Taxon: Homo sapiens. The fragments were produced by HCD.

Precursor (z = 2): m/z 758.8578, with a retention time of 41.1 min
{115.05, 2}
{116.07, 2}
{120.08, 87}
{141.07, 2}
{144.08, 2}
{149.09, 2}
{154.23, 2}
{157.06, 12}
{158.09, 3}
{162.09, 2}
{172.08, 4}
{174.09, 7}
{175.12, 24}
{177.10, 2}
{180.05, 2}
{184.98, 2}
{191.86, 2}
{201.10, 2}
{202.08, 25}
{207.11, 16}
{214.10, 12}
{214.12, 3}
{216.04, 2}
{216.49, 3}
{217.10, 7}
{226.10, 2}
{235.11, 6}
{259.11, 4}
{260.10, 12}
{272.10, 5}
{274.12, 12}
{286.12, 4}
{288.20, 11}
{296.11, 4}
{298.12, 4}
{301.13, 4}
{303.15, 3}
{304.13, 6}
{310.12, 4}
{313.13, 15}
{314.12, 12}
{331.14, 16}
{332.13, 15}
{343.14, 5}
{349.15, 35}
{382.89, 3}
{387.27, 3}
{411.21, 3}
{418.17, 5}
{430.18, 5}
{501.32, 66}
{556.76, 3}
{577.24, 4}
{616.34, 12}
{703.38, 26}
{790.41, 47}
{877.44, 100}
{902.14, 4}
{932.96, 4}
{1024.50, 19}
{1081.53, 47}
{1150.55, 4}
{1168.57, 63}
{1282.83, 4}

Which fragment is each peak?
175.12 (y1) | 288.20 (y2) | 387.27 (y3) | 501.32 (y4) | 616.34 (y5) | 703.38 (y6) | 790.41 (y7) | 877.44 (y8) | 1024.50 (y9) | 1081.53 (y10) | 1168.57 (y11) | 202.08 (b2) | 349.15 (b3) | 158.09 (y1-NH3) | 1150.55 (y11-H2O) | 331.14 (b3-H2O) | 332.13 (b3-NH3) | 418.17 (b4-H2O) | 174.09 (a2) | 207.11 (int. SF-CO) | 217.10 (int. SF-H2O) | 235.11 (int. SF) | 120.08 (imm. F)

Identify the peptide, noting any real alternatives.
{"NSFSGFSSSDNVLR": "99%"}

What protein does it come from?
Raftlin-2 (RFTN2, Q52LD8), residues 469 to 482.

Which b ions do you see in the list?
b2 and b3.

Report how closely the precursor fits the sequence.
The theoretical m/z is 758.8550, which gives an error of +3.7 ppm.

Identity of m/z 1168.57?
The peak at m/z 1168.57 is assigned to y11, which represents the last 11 residues (SGFSSSDNVLR), charge 1+.